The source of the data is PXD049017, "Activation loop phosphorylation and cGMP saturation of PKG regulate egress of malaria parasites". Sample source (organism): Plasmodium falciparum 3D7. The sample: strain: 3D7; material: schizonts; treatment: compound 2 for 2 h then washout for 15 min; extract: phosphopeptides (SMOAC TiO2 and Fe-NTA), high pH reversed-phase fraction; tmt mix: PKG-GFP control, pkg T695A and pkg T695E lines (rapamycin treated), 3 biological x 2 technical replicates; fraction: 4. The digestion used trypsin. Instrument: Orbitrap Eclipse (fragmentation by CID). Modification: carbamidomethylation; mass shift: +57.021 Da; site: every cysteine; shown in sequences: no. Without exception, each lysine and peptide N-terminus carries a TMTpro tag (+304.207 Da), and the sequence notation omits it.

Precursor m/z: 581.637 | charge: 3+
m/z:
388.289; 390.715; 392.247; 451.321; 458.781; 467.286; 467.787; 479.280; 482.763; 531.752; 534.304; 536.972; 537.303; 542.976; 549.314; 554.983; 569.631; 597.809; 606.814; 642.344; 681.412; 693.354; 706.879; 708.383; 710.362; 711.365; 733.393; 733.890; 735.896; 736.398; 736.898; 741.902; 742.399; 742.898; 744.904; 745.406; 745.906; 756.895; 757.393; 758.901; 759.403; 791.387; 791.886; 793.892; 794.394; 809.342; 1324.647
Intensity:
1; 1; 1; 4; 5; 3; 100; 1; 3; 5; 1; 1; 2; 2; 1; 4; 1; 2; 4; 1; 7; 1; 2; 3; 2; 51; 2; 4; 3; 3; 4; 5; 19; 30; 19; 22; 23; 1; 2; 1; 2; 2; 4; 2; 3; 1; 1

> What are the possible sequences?
SSYS[Phospho]PRTEK
Assignment confidence: 0.99
Alternative assignments: none close

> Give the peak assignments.
m/z 392.247: b1
m/z 451.321: y1
m/z 458.781: y5-H2O++
m/z 467.787: y5++
m/z 479.280: b2
m/z 482.763: b6-H3PO4++
m/z 531.752: b6++
m/z 597.809: b8-H3PO4++
m/z 642.344: b3
m/z 681.412: y3
m/z 711.365: b4-H3PO4
m/z 809.342: b4

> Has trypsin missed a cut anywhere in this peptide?
1 found, after R6.

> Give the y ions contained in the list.
y1, y3 and y5.

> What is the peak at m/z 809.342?
The ion at m/z 809.342 is b4, corresponding to the first 4 residues (SSYS), charge 1+.